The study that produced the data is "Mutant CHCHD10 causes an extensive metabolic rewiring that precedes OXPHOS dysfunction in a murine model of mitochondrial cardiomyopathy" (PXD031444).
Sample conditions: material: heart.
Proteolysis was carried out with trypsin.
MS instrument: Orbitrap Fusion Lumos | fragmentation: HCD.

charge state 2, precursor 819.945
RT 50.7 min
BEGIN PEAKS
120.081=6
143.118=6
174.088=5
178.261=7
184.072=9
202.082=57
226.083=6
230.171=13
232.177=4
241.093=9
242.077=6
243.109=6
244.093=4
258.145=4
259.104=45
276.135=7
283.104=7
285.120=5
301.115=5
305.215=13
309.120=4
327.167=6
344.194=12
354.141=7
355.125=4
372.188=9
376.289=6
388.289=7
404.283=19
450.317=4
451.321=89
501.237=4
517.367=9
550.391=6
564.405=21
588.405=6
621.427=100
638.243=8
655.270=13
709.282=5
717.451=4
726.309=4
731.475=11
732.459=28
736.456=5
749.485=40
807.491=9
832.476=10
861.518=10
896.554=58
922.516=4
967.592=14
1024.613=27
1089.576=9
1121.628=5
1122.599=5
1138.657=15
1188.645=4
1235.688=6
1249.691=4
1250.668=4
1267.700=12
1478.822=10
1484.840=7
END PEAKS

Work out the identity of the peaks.
immonium F: 120.081
a2+: 174.088
b2-H2O+: 184.072
b2+: 202.082
int(EN-H2O): 226.083
b3-H2O+: 241.093
b3-NH3+: 242.077
int(NGA): 243.109
int(EN): 244.093
int(SGI): 258.145
b3+: 259.104
int(FQ): 276.135
int(ENG-H2O): 283.104
int(ENG): 301.115
intact tag: 305.215
a4+: 344.194
b4+: 372.188
y1+: 451.321
b5+: 501.237
y2+: 564.405
y3+: 621.427
b7-NH3+: 655.270
b8-NH3+: 726.309
y4-H2O+: 731.475
y4-NH3+: 732.459
y4+: 749.485
y5+: 896.554
y6+: 967.592
y7+: 1024.613
y8-NH3+: 1121.628
y8+: 1138.657
y9-H2O+: 1249.691
y9-NH3+: 1250.668
y9+: 1267.700

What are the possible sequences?
NSGIENGAFQGLK(+304.21) - high

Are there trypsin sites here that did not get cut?
The peptide contains none.

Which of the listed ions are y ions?
y1, y2, y3, y4, y5, y6, y7, y8 and y9.